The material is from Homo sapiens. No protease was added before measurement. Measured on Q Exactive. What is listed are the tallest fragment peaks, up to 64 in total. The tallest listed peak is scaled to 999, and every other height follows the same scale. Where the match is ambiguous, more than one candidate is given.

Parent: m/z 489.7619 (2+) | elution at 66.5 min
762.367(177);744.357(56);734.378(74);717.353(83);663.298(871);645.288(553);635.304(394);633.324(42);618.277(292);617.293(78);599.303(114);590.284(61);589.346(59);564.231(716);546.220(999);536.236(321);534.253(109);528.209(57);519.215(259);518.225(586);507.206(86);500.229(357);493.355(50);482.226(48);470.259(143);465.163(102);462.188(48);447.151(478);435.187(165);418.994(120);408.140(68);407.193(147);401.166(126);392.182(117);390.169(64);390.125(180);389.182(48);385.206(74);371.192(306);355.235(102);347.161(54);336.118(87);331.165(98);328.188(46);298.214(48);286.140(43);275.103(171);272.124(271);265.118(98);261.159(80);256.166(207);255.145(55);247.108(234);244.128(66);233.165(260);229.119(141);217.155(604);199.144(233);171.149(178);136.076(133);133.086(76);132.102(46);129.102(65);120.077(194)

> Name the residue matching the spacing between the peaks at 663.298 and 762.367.
The gap is 99.069, which matches valine (V), residue mass 99.068.

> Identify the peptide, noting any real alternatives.
EYDGVVVVV (0.99)

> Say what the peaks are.
mz,ion
136.076,imm Y
199.144,y2-H2O
217.155,y2
256.166,int GVV
265.118,a2
272.124,int DGV
275.103,b2-H2O
298.214,y3-H2O
336.118,int YDG
355.235,int GVVV
371.192,int DGVV
408.140,b3
435.187,int YDGV
447.151,b4-H2O
465.163,b4
536.236,a5
546.220,b5-H2O
564.231,b5
635.304,a6
645.288,b6-H2O
663.298,b6
734.378,a7
744.357,b7-H2O
762.367,b7

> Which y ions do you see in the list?
y2.

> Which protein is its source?
NADH-ubiquinone oxidoreductase chain 6 (MT-ND6, P03923), residues 108 to 116.